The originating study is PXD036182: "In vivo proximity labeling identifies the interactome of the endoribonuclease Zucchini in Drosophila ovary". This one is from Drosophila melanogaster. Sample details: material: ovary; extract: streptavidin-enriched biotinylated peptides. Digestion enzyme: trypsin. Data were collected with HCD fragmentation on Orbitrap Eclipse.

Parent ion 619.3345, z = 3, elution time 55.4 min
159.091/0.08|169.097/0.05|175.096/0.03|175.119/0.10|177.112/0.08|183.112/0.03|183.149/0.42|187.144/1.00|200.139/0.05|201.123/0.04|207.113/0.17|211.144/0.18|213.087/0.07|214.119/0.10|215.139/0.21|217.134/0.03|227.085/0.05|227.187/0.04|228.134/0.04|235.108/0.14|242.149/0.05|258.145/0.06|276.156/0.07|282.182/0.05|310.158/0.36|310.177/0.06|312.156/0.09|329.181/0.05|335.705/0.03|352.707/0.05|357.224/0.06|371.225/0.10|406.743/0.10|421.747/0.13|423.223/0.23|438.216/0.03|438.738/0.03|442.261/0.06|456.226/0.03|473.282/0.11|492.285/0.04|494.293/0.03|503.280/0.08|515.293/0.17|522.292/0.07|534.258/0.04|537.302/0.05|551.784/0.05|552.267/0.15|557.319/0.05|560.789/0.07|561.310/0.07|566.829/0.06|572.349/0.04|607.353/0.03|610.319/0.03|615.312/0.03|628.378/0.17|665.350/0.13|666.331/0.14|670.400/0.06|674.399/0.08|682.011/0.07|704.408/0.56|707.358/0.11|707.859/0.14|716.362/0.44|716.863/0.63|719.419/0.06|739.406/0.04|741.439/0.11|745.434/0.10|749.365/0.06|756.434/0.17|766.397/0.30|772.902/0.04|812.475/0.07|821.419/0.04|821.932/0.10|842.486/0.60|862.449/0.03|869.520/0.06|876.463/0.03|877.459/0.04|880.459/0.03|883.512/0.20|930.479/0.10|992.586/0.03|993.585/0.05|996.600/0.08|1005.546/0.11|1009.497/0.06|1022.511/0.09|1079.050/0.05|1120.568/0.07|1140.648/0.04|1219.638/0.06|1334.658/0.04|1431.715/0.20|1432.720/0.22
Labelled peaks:
y2: 276.156
y3: 423.223
y4: 552.267
y5: 665.350
y6: 766.397
y7: 1120.568
y7^2: 560.789
y8: 1219.638
y8^2: 610.319
y9: 1334.658
y10: 1431.715
y10^2: 716.362
y11^2: 772.902
b2: 215.139
y2-H2O: 258.145
y4-H2O: 534.258
y6-NH3: 749.365
y7-H2O^2: 551.784
y10-H2O^2: 707.358
a2: 187.144
internal-PDV: 312.156
internal-PLPDV: 522.292
internal-PDVK(+226.08): 666.331
internal-PLPDVK(+226.08): 876.463
internal-PDVK(+226.08)TI: 880.459
y10-H2O^2 iso1: 707.859
y10^2 iso1: 716.863
internal-PLPDVK(+226.08) iso1: 877.459
y10 iso1: 1432.720
Proposed peptide: TLPLPDVK(+226.08)TIEFEK (strong)
Molecular formula: C86H138N18O25S
Explained intensity: 41%
Bonds covered: 11 of 13
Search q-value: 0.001
Protein's organism: Drosophila melanogaster
Order not shown by the fragments: T1-L2, E13-K14